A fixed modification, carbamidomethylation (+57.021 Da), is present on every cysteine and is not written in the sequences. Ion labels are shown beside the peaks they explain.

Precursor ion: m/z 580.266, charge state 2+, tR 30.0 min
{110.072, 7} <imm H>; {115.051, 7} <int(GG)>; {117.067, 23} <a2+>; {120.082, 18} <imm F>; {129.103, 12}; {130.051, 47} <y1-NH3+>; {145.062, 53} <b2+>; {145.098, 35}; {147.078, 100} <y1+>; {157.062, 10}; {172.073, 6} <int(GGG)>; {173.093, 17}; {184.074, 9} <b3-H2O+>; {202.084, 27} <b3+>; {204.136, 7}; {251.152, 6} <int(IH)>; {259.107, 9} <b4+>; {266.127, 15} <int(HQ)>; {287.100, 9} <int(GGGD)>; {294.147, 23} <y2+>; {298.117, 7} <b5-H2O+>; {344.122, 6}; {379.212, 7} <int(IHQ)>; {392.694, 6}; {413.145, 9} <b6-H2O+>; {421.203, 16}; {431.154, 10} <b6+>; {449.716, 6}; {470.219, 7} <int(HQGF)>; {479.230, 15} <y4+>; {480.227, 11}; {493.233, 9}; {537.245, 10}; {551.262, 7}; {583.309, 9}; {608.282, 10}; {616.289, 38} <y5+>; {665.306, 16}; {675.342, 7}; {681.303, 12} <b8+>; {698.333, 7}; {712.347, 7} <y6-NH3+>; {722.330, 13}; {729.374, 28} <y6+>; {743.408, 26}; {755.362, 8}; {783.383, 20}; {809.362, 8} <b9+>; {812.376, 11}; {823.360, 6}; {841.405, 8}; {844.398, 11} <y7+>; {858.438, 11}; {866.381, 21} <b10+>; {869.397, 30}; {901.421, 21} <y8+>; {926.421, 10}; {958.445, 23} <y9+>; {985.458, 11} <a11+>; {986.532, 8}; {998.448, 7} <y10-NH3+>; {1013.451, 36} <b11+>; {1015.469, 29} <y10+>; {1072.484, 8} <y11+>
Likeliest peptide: SGGGGDIHQGFQ
ID confidence: 99%
Modifications: none; Share of listed intensity explained: 66%; Bonds covered: 11 of 11; Species: Homo sapiens; Observed mass: 1158.517 Da

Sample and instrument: Sample from Homo sapiens. The spectra were recorded with HCD fragmentation.